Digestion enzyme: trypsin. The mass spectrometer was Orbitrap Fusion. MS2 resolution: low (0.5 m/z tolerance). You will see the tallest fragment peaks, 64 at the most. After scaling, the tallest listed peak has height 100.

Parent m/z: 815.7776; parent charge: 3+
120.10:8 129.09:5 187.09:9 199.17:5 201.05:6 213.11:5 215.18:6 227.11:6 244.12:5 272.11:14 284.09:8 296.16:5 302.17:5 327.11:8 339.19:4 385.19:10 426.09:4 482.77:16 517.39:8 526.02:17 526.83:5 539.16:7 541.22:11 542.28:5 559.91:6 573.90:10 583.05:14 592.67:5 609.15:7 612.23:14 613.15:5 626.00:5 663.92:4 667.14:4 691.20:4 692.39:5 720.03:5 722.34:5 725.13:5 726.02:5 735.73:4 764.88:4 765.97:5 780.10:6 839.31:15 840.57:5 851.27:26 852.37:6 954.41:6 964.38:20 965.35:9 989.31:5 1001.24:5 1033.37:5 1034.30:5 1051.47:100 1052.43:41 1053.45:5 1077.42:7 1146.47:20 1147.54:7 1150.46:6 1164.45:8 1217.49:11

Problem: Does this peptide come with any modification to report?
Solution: Negative.

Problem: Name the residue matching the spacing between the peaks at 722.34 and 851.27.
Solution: Between the peaks lies a gap of 128.93, matching glutamate (E), for which the residue mass is 129.04.

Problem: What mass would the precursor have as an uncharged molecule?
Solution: Taking the proton mass 1.00728 off the m/z and then multiplying by 3 gives 2444.311 Da.

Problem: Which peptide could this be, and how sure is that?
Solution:
  LAHLSEAELLSMVPDNLAGVIPR, probability 99%

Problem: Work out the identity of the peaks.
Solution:
y2 +PR	272.11
y3 +I	385.19
y5 +GV	541.22
y6 +A	612.23
y8 +NL	839.31
y9 +D	954.41
y10 +P	1051.47
y11 +V	1150.46
b7	722.34
b8 +E	851.27
b8^2	426.09
b9 +L	964.38
b9^2	482.77
b10 +L	1077.42
b10^2	539.16
b11 +S	1164.45
b11^2	583.05
y10-18	1033.37
b11-18	1146.47
b11-18^2	573.90
y5 isotope	542.28
y6 isotope	613.15
b8 isotope	852.37
b9 isotope	965.35
y10 isotope	1052.43
b11-18 isotope	1147.54

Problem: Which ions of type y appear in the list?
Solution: y2, y3, y5, y6, y8, y9, y10 and y11.

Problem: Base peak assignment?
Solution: The peak at m/z 1051.47 comes from y10, that is, the last 10 residues (PDNLAGVIPR), charge 1+.

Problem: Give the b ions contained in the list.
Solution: b7, b8, b9, b10 and b11.